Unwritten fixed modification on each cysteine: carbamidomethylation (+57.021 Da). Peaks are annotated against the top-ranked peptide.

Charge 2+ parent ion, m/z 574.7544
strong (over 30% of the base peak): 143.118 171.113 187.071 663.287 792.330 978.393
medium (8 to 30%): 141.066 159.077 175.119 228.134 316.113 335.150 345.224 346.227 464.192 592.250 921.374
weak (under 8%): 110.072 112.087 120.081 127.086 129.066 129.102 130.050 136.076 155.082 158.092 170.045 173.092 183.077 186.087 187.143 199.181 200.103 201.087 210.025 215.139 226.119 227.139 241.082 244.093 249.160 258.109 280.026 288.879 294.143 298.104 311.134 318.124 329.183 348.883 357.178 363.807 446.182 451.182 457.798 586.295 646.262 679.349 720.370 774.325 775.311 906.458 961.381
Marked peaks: {"a(2)+": 143.118, "y(8)+": 978.393, "y(6)+": 792.330, "y(5)+": 663.287, "int GQ[Deamidated]": 187.071, "b(2)+": 171.113, "y(4)+": 592.250, "y(2)+": 335.150, "y(3)+": 464.192, "y(1)+": 175.119, "int GQ[Deamidated]-CO": 159.077, "b(3)+": 228.134, "int GQ[Deamidated]E": 316.113, "y(7)+": 921.374, "int EA": 201.087, "y(1)-NH3+": 158.092, "a(4)+": 329.183, "y(2)-NH3+": 318.124, "y(6)-H2O+": 774.325, "R-NH3 immonium": 112.087, "int AQ": 200.103, "int EA-CO": 173.092, "y(5)-NH3+": 646.262, "int GQ[Deamidated]E-H2O": 298.104, "int QE": 258.109, "b(4)+": 357.178, "int EA-H2O": 183.077, "y(3)-H2O+": 446.182}
Possible peptides: {"GLGQ[Deamidated]EAQECR": "high"}
Elemental formula: C44H73N15O19S
Monoisotopic mass: 1147.4928 Da
Explained intensity: 79%
Bond coverage: 8 of 9
Protein's organism: Synechococcus sp.
Order not shown by the fragments: G1-L2

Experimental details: The sample material stems from Synechococcus elongatus PCC 7942 = FACHB-805. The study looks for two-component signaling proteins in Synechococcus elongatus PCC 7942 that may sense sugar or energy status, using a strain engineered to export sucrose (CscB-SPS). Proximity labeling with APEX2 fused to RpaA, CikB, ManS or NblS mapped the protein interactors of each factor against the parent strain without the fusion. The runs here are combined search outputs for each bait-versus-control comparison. Sample conditions: strain: PCC 7942; material: cells; genotype: sucrose export strain (CscB-SPS); extract: streptavidin-enriched biotinylated proteins; comparison: ManS-APEX2 bait versus parent strain without fusion. The proteins had been digested by trypsin. The measurements were made on Q Exactive. Charge deconvolution was applied to those fragments whose charge was readable.